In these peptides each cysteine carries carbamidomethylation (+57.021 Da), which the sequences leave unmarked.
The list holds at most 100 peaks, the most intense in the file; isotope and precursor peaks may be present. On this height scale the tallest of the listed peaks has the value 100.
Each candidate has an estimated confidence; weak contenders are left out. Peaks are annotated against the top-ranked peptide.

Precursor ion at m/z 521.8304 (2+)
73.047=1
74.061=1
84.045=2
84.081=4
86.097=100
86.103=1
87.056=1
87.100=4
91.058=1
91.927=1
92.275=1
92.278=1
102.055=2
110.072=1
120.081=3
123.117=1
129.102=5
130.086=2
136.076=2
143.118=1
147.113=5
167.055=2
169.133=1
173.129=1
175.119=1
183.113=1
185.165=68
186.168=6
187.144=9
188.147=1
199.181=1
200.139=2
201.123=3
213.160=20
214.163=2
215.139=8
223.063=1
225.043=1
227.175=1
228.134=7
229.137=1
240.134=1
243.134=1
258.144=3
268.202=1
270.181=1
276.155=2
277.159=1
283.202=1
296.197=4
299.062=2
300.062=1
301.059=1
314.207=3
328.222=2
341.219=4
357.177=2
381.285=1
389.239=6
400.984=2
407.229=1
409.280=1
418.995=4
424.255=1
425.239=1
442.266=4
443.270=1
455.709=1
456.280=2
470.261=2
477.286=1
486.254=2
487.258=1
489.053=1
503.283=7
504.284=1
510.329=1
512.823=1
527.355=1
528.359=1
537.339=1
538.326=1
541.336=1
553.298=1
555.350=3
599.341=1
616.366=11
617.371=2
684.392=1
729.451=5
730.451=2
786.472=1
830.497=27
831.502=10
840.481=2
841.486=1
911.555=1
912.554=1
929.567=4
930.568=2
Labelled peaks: y1 (147.11); y2 (276.16); y3 (389.24); y4 (503.28); y5 (616.37); y6 (729.45); y7 (830.50); y8 (929.57); b2 (213.16); b3 (314.21); y1-H2O (129.10); y1-NH3 (130.09); y2-H2O (258.14); y4-NH3 (486.25); y5-NH3 (599.34); y8-H2O (911.56); y8-H2O++ (456.28); b3-H2O (296.20); b4-H2O (409.28); a2 (185.17); precursor-H2O++ (512.82); int. VT-CO (173.13); int. VT-H2O (183.11); int. TL-CO (187.14); int. LL-CO (199.18); int. LN-CO (200.14); int. VT (201.12); int. TL (215.14); int. LL (227.18); int. LN (228.13); int. LE (243.13); int. TLL (328.22); int. LLN (341.22); int. NLE (357.18); int. TLLN (442.27); int. LNLE (470.26); immonium T (74.06); immonium E-H2O (84.05); immonium K-NH3 (84.08); immonium L/I (86.10); immonium N (87.06); immonium E (102.06); immonium L/I M+1 (87.10); a2 M+1 (186.17); int. TL-CO M+1 (188.15); b2 M+1 (214.16); int. LN M+1 (229.14); y2 M+1 (277.16); int. TLLN M+1 (443.27); y4-NH3 M+1 (487.26); y4 M+1 (504.28); y5 M+1 (617.37); y6 M+1 (730.45); y7 M+1 (831.50); y8-H2O M+1 (912.55); y8 M+1 (930.57)
ID: IVTLLNLEK 99%
Precursor error: +2.7 ppm
Matched intensity: 89%
Bond coverage: 8 of 8
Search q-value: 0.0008
Source protein: CheW protein (Cthe_0491, A3DCQ0)
Taxon: Acetivibrio thermocellus

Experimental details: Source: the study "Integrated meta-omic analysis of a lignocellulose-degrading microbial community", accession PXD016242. The sample: organism: SEM1b microbial consortium (Ruminiclostridium thermocellum, Coprothermobacter proteolyticus, Methanothermobacter thermautotrophicus and others); material: cells from culture; medium: spruce cellulose medium; time: 13 h. For digestion, trypsin was used. These are HCD spectra acquired on Q Exactive.